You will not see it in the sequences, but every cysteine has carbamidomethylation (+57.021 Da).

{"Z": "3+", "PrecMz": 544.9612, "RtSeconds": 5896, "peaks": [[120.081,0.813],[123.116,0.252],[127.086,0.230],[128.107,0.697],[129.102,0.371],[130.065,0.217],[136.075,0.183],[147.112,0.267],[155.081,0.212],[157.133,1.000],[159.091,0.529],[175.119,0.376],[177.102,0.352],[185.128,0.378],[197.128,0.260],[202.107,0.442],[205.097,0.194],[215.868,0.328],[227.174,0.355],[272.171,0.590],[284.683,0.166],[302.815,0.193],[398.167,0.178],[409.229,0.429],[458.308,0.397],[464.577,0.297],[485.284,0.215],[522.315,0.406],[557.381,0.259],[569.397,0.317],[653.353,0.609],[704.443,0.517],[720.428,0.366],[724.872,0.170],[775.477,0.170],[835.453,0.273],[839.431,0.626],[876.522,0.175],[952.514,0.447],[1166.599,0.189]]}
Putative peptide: ALGPQDVLWMLHPR
ID confidence: firm
Mods: none; Molecular formula: C75H117N21O18S; Mass error: +0.7 ppm; Explained intensity: 43%; Cleavages seen: 10 of 13; Order not shown by the fragments: A1-L2, P4-Q5, D6-V7
Labelled peaks: 157.133: a2, 159.091: immonium W, 175.119: y1, 185.128: b2, 272.171: y2, 398.167: internal GPQD, 409.229: y3, 464.577: y11 3+, 522.315: y4, 653.353: y5, 724.872: y12 2+, 839.431: y6, 952.514: y7, 1166.599: y9

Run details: The sample derives from Mus musculus. Jejunum enterocyte lysates (Triton X-100/NP40); lactose-agarose pull-down with on-bead trypsin/LysC digestion, or Gal3-His Ni-NTA pull-down, SDS-PAGE band, in-gel digestion, StageTip desalting; nanoLC-MS/MS on Q Exactive HF-X or Orbitrap Fusion. The sample: strain: C57BL/6; material: jejunum enterocytes. Protease used: trypsin. The data were collected using HCD fragmentation.